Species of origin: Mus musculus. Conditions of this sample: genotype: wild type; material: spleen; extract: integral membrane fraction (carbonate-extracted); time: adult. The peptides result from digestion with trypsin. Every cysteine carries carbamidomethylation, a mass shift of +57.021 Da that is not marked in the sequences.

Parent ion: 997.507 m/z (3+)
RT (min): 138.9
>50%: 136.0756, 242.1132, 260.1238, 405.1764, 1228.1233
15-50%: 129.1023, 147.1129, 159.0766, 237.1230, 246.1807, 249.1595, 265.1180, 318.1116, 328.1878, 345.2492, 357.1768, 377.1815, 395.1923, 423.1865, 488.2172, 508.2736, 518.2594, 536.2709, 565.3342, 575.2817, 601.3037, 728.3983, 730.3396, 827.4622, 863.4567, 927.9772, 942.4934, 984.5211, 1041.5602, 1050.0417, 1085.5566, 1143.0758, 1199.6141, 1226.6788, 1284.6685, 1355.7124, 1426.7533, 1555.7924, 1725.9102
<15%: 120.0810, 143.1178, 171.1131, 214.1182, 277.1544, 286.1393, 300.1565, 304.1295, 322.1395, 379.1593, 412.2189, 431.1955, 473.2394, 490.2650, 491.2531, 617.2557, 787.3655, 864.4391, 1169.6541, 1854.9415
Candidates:
1. TGTYIGIDAMLEGLEAEGKVDVYGYVVK (99%)
PTMs: none | Elemental formula: C135H212N30O44S | Intensity explained: 85% | Measured neutral mass: 2989.499 Da | Order taken from the database: T1-G2, G13-L14, G24-Y25
Identified fragments: y1 at 147.1129, y2 at 246.1807, y3 at 345.2492, y5 at 565.3342, y6 at 728.3983, y7 at 827.4622, y8 at 942.4934, y9 at 1041.5602, y10 at 1169.6541, y11 at 1226.6788, y12 at 1355.7124, y13 at 1426.7533, y14 at 1555.7924, y16 at 1725.9102, y16++ at 863.4567, y17 at 1854.9415, y17++ at 927.9772, y18++ at 984.5211, y19++ at 1050.0417, y20++ at 1085.5566, y21++ at 1143.0758, y22++ at 1199.6141, y23++ at 1228.1233, y24++ at 1284.6685, b2 at 159.0766, b3 at 260.1238, b4 at 423.1865, b5 at 536.2709, y1-H2O at 129.1023, b3-H2O at 242.1132, b4-H2O at 405.1764, b5-H2O at 518.2594, b6-H2O at 575.2817, a4 at 395.1923, a5 at 508.2736, internal-IG-CO at 143.1178, internal-IG at 171.1131, internal-TY-CO at 237.1230, internal-YI-CO at 249.1595, internal-TY at 265.1180, internal-YI at 277.1544, internal-GID at 286.1393, internal-IDA at 300.1565, internal-GTY-H2O at 304.1295, internal-DAM at 318.1116, internal-GTY at 322.1395, internal-GIDA at 357.1768, internal-IDAM at 431.1955, immonium Y at 136.0756